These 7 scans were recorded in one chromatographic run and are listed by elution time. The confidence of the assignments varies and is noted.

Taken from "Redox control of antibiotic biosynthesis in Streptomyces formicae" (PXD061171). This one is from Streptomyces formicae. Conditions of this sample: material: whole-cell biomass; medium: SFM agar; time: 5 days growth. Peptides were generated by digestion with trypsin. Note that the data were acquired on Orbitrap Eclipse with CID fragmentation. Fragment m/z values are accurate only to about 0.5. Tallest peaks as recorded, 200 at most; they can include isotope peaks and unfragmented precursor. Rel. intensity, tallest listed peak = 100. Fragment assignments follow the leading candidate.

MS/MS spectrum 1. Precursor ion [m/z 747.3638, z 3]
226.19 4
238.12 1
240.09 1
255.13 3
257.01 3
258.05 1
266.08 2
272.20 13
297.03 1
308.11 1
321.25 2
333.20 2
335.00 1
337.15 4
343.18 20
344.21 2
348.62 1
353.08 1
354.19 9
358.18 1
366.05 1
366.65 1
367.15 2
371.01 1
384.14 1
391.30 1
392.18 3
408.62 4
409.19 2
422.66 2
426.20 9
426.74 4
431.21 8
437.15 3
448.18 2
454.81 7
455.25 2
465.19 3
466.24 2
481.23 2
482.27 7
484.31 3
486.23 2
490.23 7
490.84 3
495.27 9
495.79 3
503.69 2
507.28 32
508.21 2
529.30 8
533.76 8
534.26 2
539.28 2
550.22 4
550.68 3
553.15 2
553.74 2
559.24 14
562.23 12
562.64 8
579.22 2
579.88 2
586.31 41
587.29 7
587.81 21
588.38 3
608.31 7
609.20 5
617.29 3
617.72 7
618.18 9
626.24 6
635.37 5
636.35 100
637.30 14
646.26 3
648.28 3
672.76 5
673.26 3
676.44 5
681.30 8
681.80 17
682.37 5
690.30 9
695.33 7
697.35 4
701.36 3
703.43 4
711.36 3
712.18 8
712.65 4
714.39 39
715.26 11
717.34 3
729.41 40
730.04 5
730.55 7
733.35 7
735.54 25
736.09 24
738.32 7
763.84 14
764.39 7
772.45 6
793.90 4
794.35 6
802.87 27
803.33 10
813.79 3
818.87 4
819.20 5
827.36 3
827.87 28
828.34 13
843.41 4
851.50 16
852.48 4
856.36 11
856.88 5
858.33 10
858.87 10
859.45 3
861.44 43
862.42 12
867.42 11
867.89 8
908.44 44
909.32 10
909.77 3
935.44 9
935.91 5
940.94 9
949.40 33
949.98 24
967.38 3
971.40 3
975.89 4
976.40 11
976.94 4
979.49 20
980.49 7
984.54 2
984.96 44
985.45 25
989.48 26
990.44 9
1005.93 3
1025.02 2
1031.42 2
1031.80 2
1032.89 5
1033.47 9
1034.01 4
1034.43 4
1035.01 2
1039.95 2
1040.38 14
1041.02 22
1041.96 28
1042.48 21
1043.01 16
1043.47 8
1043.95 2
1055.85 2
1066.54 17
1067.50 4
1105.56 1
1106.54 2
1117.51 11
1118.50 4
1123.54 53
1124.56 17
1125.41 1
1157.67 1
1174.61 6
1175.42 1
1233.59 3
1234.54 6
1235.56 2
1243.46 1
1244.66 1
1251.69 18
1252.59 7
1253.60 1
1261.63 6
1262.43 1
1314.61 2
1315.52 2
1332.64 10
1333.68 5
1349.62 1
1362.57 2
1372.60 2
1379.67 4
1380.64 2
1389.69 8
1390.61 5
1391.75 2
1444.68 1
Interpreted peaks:
* 272.20 = y2 +PR
* 343.18 = y3 +A
* 529.30 = y4 +W
* 586.31 = y5 +G
* 714.39 = y6 +Q
* 851.50 = y7 +H
* 426.20 = y7^2
* 908.44 = y8 +G
* 979.49 = y9 +A
* 1066.54 = y10 +S
* 533.76 = y10^2
* 1123.54 = y11 +G
* 562.23 = y11^2
* 1251.69 = y12 +Q
* 1379.67 = y13 +Q
* 690.30 = y13^2
* 802.87 = y15^2 +PQ
* 867.42 = y16^2 +E
* 392.18 = b1 +[TMTpro]-S
* 507.28 = b2 +D
* 636.35 = b3 +E
* 733.35 = b4 +P
* 861.44 = b5 +Q
* 989.48 = b6 +Q
* 1117.51 = b7 +Q
* 1174.61 = b8 +G
* 1261.63 = b9 +S
* 1332.64 = b10 +A
* 1389.69 = b11 +G
* 763.84 = b12^2 +H
* 827.87 = b13^2 +Q
* 856.36 = b14^2 +G
* 949.40 = b15^2 +W
* 984.96 = b16^2 +A
* 1033.47 = b17^2 +P
* 697.35 = y6-17
* 843.41 = b5-18
* 608.31 = a3
* 508.21 = b2 iso1
* 587.29 = y5 iso1
* 637.30 = b3 iso1
* 715.26 = y6 iso1
* 852.48 = y7 iso1
* 862.42 = b5 iso1
* 909.32 = y8 iso1
* 980.49 = y9 iso1
* 990.44 = b6 iso1
* 1067.50 = y10 iso1
* 1118.50 = b7 iso1
* 1124.56 = y11 iso1
* 1175.42 = b8 iso1
* 1252.59 = y12 iso1
* 1333.68 = b10 iso1
* 1380.64 = y13 iso1
* 1390.61 = b11 iso1
Suggested sequence: [TMTpro]-SDEPQQQGSAGHQGWAPR
P(correct): 0.99
Alternative assignments: nothing close

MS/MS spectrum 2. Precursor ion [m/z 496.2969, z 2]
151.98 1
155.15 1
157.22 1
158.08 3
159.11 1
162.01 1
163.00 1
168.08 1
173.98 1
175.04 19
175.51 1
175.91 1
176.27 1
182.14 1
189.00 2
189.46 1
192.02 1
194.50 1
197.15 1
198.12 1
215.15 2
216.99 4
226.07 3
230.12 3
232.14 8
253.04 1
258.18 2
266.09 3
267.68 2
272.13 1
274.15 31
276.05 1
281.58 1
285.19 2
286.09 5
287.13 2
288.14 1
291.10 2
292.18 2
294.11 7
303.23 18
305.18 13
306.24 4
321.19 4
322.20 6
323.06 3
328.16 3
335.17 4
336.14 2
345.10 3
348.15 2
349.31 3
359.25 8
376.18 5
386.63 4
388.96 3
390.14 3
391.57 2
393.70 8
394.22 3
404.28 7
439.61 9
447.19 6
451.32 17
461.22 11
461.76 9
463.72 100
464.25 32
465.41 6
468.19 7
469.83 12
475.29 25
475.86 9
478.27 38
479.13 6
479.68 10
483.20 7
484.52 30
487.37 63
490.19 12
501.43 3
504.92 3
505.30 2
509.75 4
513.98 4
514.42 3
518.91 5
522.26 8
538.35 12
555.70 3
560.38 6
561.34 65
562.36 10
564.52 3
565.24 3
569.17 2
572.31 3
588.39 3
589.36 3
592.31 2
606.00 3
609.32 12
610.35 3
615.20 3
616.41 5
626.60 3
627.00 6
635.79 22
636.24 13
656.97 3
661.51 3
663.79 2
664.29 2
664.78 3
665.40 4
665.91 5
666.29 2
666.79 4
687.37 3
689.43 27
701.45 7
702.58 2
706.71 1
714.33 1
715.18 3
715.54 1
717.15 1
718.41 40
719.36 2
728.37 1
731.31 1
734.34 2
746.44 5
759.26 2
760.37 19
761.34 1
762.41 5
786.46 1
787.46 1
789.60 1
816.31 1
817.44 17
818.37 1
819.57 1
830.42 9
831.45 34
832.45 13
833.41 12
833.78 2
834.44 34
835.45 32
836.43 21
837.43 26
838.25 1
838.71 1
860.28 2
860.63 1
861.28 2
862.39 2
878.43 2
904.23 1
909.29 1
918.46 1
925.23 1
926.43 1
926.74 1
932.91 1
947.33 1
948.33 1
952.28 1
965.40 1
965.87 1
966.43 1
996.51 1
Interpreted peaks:
* 175.04 = y1 +R
* 232.14 = y2 +G
* 303.23 = y3 +A
* 616.41 = y6 +EIA
* 376.18 = b1 +[TMTpro]-A
* 505.30 = b2 +E
* 689.43 = b4 +IA
* 760.37 = b5 +A
* 817.44 = b6 +G
* 348.15 = a1
* 761.34 = b5 iso1
* 818.37 = b6 iso1
Suggested sequence: [TMTpro]-AEIAAGR
P(correct): 0.65
Alternative assignments: [TMTpro]-AAIEGAR (confidence 0.20)
More than one sequence is compatible with the scan.

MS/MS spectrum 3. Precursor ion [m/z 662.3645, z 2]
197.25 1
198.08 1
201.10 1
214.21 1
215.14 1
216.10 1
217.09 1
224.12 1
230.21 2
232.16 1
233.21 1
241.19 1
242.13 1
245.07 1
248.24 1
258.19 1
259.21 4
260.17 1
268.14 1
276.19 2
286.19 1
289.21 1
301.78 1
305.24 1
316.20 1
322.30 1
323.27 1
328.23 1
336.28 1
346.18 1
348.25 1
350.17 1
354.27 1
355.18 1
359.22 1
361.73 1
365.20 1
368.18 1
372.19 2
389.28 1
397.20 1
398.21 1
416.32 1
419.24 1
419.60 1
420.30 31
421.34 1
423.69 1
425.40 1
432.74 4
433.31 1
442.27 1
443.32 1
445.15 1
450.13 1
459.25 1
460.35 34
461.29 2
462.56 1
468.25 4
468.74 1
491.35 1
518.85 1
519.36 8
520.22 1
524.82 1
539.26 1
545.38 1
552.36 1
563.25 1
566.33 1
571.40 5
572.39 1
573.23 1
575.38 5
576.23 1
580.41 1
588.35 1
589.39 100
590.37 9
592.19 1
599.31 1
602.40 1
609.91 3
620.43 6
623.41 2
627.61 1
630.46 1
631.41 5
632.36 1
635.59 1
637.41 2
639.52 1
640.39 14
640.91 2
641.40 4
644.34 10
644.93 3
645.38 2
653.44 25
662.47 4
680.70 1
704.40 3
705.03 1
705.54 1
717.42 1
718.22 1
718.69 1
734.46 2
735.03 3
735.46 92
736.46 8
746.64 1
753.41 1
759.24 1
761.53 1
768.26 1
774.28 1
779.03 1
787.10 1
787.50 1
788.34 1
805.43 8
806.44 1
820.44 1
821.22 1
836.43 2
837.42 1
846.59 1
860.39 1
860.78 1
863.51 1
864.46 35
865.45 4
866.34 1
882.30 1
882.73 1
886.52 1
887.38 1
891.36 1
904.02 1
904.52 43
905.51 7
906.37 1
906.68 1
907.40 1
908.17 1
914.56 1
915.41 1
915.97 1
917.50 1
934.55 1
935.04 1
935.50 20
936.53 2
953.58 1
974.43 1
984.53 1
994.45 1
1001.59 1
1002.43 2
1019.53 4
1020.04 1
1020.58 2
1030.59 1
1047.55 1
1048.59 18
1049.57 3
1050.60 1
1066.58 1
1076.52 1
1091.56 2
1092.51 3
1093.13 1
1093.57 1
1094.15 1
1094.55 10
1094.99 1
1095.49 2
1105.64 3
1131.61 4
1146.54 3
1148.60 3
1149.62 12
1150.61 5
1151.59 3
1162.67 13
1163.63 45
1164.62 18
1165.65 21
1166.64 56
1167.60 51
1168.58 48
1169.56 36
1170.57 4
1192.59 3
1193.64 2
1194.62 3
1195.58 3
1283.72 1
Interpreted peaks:
* 904.52 = y7
* 420.30 = b1 +[TMTpro]-D
* 935.50 = b5
* 1048.59 = b6 +L
* 1149.62 = b7 +T
* 259.21 = y2-17
* 372.19 = y3-17
* 1131.61 = b7-18
* 653.44 = precursor-18^2
* 421.34 = b1 iso1
* 905.51 = y7 iso1
* 936.53 = b5 iso1
* 1049.57 = b6 iso1
* 1150.61 = b7 iso1
Suggested sequence: [TMTpro]-DRETELTR
P(correct): 0.90
Alternative assignments: nothing close

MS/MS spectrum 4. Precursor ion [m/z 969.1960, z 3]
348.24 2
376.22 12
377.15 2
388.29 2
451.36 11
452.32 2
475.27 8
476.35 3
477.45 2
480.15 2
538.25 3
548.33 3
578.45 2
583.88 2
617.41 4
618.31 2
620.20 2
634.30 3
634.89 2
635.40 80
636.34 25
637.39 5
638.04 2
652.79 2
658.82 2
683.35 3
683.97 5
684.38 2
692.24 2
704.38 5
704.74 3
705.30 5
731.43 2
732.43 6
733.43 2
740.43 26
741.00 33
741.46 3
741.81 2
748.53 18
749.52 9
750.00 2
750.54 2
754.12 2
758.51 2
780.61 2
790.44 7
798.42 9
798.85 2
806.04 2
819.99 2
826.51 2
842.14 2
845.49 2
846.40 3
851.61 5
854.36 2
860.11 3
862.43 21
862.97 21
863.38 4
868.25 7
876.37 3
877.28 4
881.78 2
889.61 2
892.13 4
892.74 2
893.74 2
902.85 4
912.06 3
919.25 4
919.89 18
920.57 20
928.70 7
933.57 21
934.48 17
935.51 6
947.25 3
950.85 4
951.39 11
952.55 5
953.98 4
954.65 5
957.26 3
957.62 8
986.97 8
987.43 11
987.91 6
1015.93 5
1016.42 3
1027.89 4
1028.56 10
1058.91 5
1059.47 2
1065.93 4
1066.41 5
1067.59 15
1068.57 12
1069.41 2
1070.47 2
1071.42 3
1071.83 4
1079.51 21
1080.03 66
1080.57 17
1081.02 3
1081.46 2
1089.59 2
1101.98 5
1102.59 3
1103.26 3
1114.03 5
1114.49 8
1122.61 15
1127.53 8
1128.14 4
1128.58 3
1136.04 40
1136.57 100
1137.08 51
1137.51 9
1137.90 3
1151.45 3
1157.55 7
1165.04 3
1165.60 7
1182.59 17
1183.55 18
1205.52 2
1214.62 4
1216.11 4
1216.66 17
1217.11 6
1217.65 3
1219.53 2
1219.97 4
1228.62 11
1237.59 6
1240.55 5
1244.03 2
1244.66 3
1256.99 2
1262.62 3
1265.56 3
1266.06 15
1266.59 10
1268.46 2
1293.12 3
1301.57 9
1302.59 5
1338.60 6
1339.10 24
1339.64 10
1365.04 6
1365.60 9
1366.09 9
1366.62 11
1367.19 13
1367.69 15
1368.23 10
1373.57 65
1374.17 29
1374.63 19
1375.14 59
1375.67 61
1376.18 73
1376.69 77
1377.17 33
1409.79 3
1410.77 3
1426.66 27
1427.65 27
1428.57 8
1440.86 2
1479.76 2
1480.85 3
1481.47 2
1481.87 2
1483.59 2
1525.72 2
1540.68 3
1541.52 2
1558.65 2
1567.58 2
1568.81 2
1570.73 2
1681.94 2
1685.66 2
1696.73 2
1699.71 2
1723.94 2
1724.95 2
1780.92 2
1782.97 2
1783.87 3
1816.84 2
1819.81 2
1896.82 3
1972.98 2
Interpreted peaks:
* 451.36 = y1 +K[TMTpro]
* 538.25 = y2 +S
* 635.40 = y3 +P
* 748.53 = y4 +L
* 933.57 = y6 +GQ
* 1366.09 = y7 +K[TMTpro]
* 740.43 = y8^2 +N
* 798.42 = y9^2 +D
* 1723.94 = y10 +E
* 862.97 = y10^2
* 919.89 = y11^2 +D
* 1216.11 = y16^2
* 1266.06 = y17^2 +V
* 376.22 = b1 +[TMTpro]-A
* 475.27 = b2 +V
* 704.38 = b4 +TQ
* 851.61 = b5 +F
* 1067.59 = b7 +TD
* 1182.59 = b8 +D
* 1426.66 = b10 +ED
* 1540.68 = b11 +N
* 1972.98 = b12 +K[TMTpro]
* 987.43 = b12^2
* 1080.03 = b14^2 +GQ
* 1136.57 = b15^2 +L
* 1228.62 = b17^2 +PS
* 617.41 = y3-18
* 548.33 = a3
* 377.15 = b1 iso1
* 452.32 = y1 iso1
* 476.35 = b2 iso1
* 618.31 = y3-18 iso1
* 636.34 = y3 iso1
* 749.52 = y4 iso1
* 1068.57 = b7 iso1
* 1427.65 = b10 iso1
* 1541.52 = b11 iso1
* 1724.95 = y10 iso1
Suggested sequence: [TMTpro]-AVTQFTDDEDNK[TMTpro]GQLPSK[TMTpro]
P(correct): 0.99
Alternative assignments: nothing close

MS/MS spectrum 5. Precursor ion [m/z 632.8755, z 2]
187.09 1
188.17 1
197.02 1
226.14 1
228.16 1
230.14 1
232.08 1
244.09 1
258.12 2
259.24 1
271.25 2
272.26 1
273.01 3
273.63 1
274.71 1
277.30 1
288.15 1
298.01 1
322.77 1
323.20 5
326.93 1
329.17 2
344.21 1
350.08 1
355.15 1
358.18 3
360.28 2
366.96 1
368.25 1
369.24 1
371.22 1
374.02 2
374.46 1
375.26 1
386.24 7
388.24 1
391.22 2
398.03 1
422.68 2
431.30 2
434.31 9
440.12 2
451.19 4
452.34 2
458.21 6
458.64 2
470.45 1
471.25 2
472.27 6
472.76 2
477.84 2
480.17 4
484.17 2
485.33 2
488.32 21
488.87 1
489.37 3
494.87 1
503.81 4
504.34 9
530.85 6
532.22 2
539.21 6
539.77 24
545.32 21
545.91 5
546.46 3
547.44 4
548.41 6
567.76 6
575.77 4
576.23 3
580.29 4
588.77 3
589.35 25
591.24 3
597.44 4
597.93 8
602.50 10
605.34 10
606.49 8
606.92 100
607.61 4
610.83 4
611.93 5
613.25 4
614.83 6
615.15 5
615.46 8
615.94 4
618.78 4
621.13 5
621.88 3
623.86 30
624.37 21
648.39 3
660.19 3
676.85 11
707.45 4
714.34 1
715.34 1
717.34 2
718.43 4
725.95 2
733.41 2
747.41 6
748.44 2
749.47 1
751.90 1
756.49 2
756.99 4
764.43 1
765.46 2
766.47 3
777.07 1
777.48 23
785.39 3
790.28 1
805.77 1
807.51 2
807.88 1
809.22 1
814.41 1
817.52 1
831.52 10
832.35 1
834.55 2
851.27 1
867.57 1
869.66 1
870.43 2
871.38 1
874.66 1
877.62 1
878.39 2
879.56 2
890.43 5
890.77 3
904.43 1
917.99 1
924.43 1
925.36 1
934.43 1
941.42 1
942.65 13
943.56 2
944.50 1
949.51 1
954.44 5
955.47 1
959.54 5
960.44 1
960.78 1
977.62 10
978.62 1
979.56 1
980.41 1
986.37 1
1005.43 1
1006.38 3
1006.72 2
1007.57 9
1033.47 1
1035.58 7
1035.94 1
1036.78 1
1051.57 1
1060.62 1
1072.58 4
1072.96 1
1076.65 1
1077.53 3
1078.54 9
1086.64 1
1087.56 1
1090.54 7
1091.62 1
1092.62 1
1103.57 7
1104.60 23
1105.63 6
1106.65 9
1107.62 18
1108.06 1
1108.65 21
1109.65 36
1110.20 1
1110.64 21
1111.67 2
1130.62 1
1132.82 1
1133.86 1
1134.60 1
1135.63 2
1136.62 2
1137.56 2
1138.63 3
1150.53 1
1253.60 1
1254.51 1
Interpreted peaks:
* 488.32 = y4
* 718.43 = y6 +TE
* 831.52 = y7 +L
* 434.31 = b1 +[TMTpro]-E
* 547.44 = b2 +L
* 648.39 = b3 +T
* 777.48 = b4 +E
* 977.62 = b6 +LS
* 959.54 = b6-18
* 1072.58 = b7-18
* 623.86 = precursor-18^2
* 832.35 = y7 iso1
* 960.44 = b6-18 iso1
* 978.62 = b6 iso1
Suggested sequence: [TMTpro]-ELTELSLR
P(correct): 0.99
Alternative assignments: nothing close

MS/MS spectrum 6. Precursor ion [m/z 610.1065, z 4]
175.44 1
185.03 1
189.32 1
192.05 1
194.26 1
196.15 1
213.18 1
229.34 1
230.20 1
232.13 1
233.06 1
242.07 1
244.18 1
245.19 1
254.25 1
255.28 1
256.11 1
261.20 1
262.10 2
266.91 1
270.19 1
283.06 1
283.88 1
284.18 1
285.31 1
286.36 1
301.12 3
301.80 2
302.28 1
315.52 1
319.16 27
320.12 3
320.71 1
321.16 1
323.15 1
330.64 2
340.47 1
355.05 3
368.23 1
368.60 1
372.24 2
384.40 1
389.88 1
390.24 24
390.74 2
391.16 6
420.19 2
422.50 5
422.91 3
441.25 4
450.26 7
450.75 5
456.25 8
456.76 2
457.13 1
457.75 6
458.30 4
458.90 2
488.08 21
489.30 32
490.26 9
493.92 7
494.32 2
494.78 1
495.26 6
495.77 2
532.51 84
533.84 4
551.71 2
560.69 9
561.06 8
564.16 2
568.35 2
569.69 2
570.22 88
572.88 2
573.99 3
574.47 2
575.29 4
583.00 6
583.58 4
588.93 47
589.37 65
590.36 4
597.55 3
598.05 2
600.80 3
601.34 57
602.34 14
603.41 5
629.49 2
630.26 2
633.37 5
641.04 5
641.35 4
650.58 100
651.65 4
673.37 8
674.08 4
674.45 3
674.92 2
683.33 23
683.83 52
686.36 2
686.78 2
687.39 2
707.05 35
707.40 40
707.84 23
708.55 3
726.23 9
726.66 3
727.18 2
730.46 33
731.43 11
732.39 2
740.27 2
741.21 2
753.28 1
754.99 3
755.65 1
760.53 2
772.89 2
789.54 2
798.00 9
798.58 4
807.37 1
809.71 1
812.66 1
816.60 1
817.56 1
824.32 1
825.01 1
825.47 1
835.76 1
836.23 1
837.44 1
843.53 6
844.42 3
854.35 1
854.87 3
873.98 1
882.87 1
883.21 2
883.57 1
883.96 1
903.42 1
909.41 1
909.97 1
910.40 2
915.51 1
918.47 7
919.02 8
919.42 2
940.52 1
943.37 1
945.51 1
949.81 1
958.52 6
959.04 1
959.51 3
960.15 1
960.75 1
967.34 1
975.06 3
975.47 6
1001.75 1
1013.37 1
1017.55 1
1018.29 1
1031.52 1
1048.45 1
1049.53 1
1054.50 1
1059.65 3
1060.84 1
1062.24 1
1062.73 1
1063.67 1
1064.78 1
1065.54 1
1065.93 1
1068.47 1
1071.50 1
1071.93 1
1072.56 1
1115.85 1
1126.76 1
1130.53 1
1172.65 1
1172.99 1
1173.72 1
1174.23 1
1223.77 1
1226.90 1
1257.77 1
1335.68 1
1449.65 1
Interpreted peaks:
* 262.10 = y2 +SR
* 319.16 = y3 +G
* 390.24 = y4 +A
* 489.30 = y5 +V
* 602.34 = y6 +L
* 301.80 = y6^2
* 673.37 = y7 +A
* 730.46 = y8 +G
* 843.53 = y9 +L
* 422.50 = y9^2
* 958.52 = y10 +D
* 420.19 = b1 +[TMTpro]-D
* 495.26 = b3^2 +K[TMTpro]H
* 633.37 = b5^2 +LY
* 798.00 = b8^2 +TLD
* 532.51 = b8^3
* 570.22 = b9^3 +L
* 883.21 = b10^2 +G
* 589.37 = b10^3
* 919.02 = b11^2 +A
* 975.06 = b12^2 +L
* 650.58 = b12^3
* 707.40 = b14^3 +VA
* 726.23 = b15^3 +G
* 301.12 = y3-18
* 683.83 = b6^2 or b13^3
* 490.26 = y5 iso1
* 603.41 = y6 iso1
* 731.43 = y8 iso1
* 844.42 = y9 iso1
Suggested sequence: [TMTpro]-DK[TMTpro]HLYTLDLGALVAGSR
P(correct): 0.99
Alternative assignments: nothing close

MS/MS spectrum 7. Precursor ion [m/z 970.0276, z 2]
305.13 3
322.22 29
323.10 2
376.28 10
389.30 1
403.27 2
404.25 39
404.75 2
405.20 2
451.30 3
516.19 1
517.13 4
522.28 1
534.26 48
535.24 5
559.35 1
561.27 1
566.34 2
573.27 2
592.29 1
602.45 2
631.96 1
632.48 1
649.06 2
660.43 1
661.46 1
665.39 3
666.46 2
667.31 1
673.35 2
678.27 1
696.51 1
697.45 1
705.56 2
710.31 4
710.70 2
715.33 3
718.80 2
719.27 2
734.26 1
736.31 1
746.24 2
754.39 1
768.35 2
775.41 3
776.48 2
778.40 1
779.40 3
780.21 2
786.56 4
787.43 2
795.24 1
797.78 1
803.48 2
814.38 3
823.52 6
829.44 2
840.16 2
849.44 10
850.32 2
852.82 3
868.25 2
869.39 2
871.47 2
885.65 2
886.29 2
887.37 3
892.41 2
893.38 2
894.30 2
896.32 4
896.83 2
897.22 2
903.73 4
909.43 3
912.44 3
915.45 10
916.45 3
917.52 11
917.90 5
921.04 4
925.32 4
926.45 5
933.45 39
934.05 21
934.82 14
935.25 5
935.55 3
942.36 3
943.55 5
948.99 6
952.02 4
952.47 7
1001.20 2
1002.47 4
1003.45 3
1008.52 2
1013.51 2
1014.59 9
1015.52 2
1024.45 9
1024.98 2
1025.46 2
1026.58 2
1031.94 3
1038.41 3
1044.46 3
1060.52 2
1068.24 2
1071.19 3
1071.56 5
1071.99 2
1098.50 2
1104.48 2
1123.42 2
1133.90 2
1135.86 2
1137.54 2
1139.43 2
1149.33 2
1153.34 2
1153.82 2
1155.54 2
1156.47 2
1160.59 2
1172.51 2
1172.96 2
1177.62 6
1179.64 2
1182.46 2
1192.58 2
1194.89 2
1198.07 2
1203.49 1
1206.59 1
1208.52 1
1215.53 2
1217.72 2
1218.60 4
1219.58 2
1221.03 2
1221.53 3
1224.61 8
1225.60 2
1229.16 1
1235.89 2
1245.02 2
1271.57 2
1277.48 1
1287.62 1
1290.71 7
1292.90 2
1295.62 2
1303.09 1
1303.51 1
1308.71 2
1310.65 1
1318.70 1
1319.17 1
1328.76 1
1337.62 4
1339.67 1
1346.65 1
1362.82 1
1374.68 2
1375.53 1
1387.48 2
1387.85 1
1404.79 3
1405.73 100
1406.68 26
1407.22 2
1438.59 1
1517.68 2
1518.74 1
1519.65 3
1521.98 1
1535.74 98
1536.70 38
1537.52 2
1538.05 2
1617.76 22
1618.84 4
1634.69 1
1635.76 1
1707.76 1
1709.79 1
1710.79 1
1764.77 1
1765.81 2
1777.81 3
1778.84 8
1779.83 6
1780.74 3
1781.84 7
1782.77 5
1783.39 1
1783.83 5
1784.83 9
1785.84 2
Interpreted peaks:
* 322.22 = y2 +FR
* 534.26 = y4 +PD
* 925.32 = y7 +YLD
* 1024.45 = y8 +V
* 1224.61 = y10 +AE
* 1337.62 = y11 +L
* 1535.74 = y13 +PT
* 404.25 = b1 +[TMTpro]-V
* 715.33 = b4 +PTL
* 786.56 = b5 +A
* 915.45 = b6 +E
* 1014.59 = b7 +V
* 1177.62 = b8 +Y
* 1290.71 = b9 +L
* 1405.73 = b10 +D
* 1617.76 = b12 +PD
* 305.13 = y2-17
* 517.13 = y4-17
* 1517.68 = y13-18
* 376.28 = a1
* 535.24 = y4 iso1
* 787.43 = b5 iso1
* 916.45 = b6 iso1
* 1015.52 = b7 iso1
* 1225.60 = y10 iso1
* 1406.68 = b10 iso1
* 1536.70 = y13 iso1
* 1618.84 = b12 iso1
Suggested sequence: [TMTpro]-VPTLAEVYLDPDFR
P(correct): 0.99
Alternative assignments: nothing close